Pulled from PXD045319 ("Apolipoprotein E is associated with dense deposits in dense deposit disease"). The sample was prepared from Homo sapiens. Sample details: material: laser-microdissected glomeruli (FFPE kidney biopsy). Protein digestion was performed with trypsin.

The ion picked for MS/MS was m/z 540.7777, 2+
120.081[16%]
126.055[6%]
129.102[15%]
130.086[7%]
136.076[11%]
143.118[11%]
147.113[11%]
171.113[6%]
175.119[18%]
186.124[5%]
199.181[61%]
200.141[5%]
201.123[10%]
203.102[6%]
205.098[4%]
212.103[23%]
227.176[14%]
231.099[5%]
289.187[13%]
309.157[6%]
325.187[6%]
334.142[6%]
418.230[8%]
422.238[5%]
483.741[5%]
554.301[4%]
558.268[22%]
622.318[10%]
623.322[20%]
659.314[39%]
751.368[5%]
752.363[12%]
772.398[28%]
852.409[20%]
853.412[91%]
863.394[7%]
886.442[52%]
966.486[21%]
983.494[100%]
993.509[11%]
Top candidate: PPNLTGYYR
Certainty: confident, 99%
Other candidates: none
PTMs: none
Calculated monoisotopic mass: 1079.5400 Da
Precursor mass error: +0.8 ppm
Share of listed intensity explained: 44%
Protein: Retinol-binding protein 5 (RBP5, P82980)
Position in protein: 2-10
Organism: Homo sapiens
Residues whose order the peaks leave open: G6-Y8
Assigned peaks: 136.076: immonium Y; 175.119: y1+; 212.103: internal PN; 309.157: b3+; 325.187: internal PNL; 422.238: b4+; 483.741: y8-NH3++; 558.268: y4+; 659.314: y5+; 772.398: y6+; 886.442: y7+; 983.494: y8+
Another precursor seems to contribute: IITEGFEAAK, charge 2, m/z 539.79; its peaks: 147.113: y1+; 227.176: b2+; 289.187: y3+; 418.230: y4+; 622.318: y6+; 852.409: y8+